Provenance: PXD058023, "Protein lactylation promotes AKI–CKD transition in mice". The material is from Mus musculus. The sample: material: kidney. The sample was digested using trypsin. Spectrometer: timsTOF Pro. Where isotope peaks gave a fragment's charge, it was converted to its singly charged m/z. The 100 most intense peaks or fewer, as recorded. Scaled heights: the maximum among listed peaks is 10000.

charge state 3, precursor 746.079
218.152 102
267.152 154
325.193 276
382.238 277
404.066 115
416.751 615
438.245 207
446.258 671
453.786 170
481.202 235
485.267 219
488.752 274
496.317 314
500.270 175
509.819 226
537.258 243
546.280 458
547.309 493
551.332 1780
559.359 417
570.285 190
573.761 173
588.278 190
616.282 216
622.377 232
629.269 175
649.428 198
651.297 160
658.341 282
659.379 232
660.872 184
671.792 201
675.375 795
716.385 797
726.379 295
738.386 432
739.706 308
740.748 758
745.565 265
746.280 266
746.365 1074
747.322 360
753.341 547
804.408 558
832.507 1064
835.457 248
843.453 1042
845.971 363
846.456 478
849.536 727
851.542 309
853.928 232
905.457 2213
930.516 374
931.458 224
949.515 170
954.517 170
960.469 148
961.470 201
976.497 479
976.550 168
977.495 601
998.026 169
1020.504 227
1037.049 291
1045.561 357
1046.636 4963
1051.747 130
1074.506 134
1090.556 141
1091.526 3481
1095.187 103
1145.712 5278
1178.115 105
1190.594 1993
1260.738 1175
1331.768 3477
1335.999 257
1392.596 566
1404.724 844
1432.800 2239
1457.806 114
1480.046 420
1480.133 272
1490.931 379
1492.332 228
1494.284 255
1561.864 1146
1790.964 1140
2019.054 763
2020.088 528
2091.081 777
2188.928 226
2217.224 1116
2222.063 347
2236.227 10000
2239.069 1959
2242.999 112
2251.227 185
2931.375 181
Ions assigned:
| m/z | ion |
|---|---|
| 218.15 | y2 +AK |
| 446.26 | y4 +DL |
| 547.31 | y5 +T |
| 675.38 | y6 +Q |
| 804.41 | y7 +E |
| 905.46 | y8 +T |
| 976.50 | y9 +A |
| 488.75 | y9^2 |
| 1091.53 | y10 +D |
| 1190.59 | y11 +V |
| 1404.72 | y12 +K(hib) |
| 738.39 | y13^2 +A |
| 843.45 | y15^2 +PL |
| 438.25 | b4 |
| 551.33 | b5 +I |
| 832.51 | b8 +PLA |
| 416.75 | b8^2 |
| 1046.64 | b9 +K(hib) |
| 1145.71 | b10 +V |
| 1260.74 | b11 +D |
| 1331.77 | b12 +A |
| 1432.80 | b13 +T |
| 1561.86 | b14 +E |
| 1790.96 | b16 +QT |
| 2019.05 | b18 +DL |
| 1045.56 | b19^2 +A |
| 658.34 | y6-NH3 |
| 1074.51 | y10-NH3 |
| 537.26 | y10-H2O^2 |
| 1037.05 | b19-NH3^2 |
| 2236.23 | precursor |
| 496.32 | internal-PLAK(hib) |
| 500.27 | internal-AK(hib)VD |
ID: RSPPIPLAK(hib)VDATEQTDLAK 90%
Elemental formula: C98H166N26O33
Calculated monoisotopic mass: 2235.2111 Da
Matched intensity: 68%
Backbone bonds with an ion: 14 of 19
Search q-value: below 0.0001
Residues the ladder does not order: R1-P4, P6-L7, D17-L18